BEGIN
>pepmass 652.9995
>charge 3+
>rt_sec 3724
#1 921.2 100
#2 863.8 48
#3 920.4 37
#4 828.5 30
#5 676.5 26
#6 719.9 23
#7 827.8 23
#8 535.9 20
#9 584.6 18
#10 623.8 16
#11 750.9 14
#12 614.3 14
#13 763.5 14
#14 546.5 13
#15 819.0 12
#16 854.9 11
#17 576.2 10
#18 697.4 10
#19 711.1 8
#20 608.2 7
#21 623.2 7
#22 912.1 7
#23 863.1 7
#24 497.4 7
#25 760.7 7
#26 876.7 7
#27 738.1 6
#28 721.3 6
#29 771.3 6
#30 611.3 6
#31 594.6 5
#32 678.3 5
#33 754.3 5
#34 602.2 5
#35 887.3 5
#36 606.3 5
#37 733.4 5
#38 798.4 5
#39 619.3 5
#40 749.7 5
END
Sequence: DKNPEIKSSAPLASSEANV (confidence 99%)
Matched intensity: 45%
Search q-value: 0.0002
From protein: Eukaryotic translation initiation factor 4 gamma (tif471, Q10475)
Protein positions: 710-728
Organism: Schizosaccharomyces pombe
Peak assignments: 535.9 b10^2, 584.6 b11^2, 606.3 y6, 614.3 b18^3, 676.5 b13^2, 697.4 b6, 719.9 b14^2, 763.5 b15^2, 819.0 b16-H2O^2, 827.8 b16^2, 863.8 b17^2, 887.3 y9, 920.4 b18^2

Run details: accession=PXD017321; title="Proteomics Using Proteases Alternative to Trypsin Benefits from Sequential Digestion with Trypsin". Organism: Schizosaccharomyces pombe OY26. The sample: strain: oy26; material: whole cell lysate; extract: in-gel digest with AspN. Digestion protease: Asp-N. The measurements used LTQ Orbitrap Elite as the mass spectrometer and CID for fragmentation. The fragment scans are low resolution (about ±0.5 m/z).